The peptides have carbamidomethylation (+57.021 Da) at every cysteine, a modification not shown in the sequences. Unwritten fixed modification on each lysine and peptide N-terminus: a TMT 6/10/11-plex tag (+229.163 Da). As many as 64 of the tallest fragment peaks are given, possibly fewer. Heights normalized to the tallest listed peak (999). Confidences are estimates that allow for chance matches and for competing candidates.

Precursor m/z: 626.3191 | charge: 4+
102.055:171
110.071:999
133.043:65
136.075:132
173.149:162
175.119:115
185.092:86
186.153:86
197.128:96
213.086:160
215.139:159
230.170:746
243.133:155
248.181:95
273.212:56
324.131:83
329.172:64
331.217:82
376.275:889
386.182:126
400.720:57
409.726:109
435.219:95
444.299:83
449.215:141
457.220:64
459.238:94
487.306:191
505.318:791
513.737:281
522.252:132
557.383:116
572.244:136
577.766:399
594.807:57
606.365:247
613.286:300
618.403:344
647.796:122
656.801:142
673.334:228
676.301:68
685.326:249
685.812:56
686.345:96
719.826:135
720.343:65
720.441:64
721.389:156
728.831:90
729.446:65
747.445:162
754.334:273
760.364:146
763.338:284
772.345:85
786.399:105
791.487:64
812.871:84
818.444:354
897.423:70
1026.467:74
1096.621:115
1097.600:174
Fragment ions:
- E immonium, 102.055
- H immonium, 110.071
- internal LE-CO, 215.139
- intact tag, 230.170
- internal LE, 243.133
- a1, 273.212
- y1, 376.275
- b7++, 449.215
- y2-H2O, 487.306
- y2, 505.318
- b8++, 513.737
- b9++, 577.766
- b10++, 613.286
- y3, 618.403
- b11-H2O++, 647.796
- b11++, 656.801
- b5, 673.334
- b12-H2O++, 676.301
- b13-H2O++, 719.826
- b13++, 728.831
- y4, 747.445
- b6, 760.364
- b14-H2O++, 763.338
- b14++, 772.345
- b15-H2O++, 812.871
- b7, 897.423
- b8, 1026.467
ID: AEAGDSHEQASGSSVLELEK
Conf.: probable
Mods: only the fixed ones | Formula: C99[13C]8H174N26[15N]2O40 | Cleavages seen: 13 of 19 | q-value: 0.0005 | Observed mass: 2501.247 Da | Stretches of unproven order: A1-D5, G12-S13, V15-L16

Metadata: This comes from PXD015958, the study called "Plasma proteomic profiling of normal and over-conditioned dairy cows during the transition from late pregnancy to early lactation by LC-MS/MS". The sample originates from Bos taurus. Recorded for this sample: strain: Holstein; material: blood plasma. The sample was digested using trypsin. The spectra were recorded on Q Exactive Plus.